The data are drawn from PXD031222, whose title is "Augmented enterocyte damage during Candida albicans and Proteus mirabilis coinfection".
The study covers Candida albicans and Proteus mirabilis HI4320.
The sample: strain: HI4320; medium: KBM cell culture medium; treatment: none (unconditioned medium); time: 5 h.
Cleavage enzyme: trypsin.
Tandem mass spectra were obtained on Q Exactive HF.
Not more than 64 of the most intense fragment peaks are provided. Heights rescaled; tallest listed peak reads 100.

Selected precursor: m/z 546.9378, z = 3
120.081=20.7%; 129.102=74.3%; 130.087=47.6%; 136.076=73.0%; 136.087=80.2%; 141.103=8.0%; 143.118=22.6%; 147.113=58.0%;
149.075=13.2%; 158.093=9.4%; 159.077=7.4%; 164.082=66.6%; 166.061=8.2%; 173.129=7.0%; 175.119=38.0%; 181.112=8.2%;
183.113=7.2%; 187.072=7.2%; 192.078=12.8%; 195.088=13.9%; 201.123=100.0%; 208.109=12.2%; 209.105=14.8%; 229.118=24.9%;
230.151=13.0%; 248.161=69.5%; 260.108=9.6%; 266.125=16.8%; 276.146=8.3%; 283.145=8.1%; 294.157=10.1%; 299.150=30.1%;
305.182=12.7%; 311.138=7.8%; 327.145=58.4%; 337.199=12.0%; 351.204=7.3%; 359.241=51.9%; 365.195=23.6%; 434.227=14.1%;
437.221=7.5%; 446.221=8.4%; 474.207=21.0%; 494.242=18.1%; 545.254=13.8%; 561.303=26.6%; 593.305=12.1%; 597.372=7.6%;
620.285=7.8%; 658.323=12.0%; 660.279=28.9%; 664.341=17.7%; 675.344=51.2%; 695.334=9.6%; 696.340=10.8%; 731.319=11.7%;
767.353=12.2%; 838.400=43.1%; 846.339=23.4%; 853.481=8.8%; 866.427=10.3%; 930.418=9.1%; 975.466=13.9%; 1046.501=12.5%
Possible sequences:
1. DLAHGVAHYNSDALR: 99%
Matched intensity: 37%
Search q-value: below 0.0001
Stretches of unproven order: D1-L2, A3-G5, S11-D12, A13-L14
Peak labels:
120.081=20.7% [n/a]; 129.102=74.3% [n/a]; 130.087=47.6% [n/a]; 136.076=73.0% [imm(Y)]; 136.087=80.2% [n/a]; 141.103=8.0% [n/a]; 143.118=22.6% [n/a]; 147.113=58.0% [n/a];
149.075=13.2% [n/a]; 158.093=9.4% [y1-NH3]; 159.077=7.4% [n/a]; 164.082=66.6% [n/a]; 166.061=8.2% [n/a]; 173.129=7.0% [n/a]; 175.119=38.0% [y1]; 181.112=8.2% [n/a];
183.113=7.2% [n/a]; 187.072=7.2% [n/a]; 192.078=12.8% [n/a]; 195.088=13.9% [n/a]; 201.123=100.0% [a2]; 208.109=12.2% [n/a]; 209.105=14.8% [n/a]; 229.118=24.9% [b2];
230.151=13.0% [n/a]; 248.161=69.5% [n/a]; 260.108=9.6% [n/a]; 266.125=16.8% [AHG internal]; 276.146=8.3% [n/a]; 283.145=8.1% [n/a]; 294.157=10.1% [HGV internal]; 299.150=30.1% [n/a];
305.182=12.7% [n/a]; 311.138=7.8% [n/a]; 327.145=58.4% [n/a]; 337.199=12.0% [n/a]; 351.204=7.3% [n/a]; 359.241=51.9% [y3]; 365.195=23.6% [AHGV internal]; 434.227=14.1% [n/a];
437.221=7.5% [n/a]; 446.221=8.4% [n/a]; 474.207=21.0% [n/a]; 494.242=18.1% [b5]; 545.254=13.8% [n/a]; 561.303=26.6% [y5]; 593.305=12.1% [b6]; 597.372=7.6% [n/a];
620.285=7.8% [n/a]; 658.323=12.0% [y6-NH3]; 660.279=28.9% [n/a]; 664.341=17.7% [b7]; 675.344=51.2% [y6]; 695.334=9.6% [n/a]; 696.340=10.8% [n/a]; 731.319=11.7% [n/a];
767.353=12.2% [n/a]; 838.400=43.1% [y7]; 846.339=23.4% [n/a]; 853.481=8.8% [n/a]; 866.427=10.3% [n/a]; 930.418=9.1% [n/a]; 975.466=13.9% [y8]; 1046.501=12.5% [y9]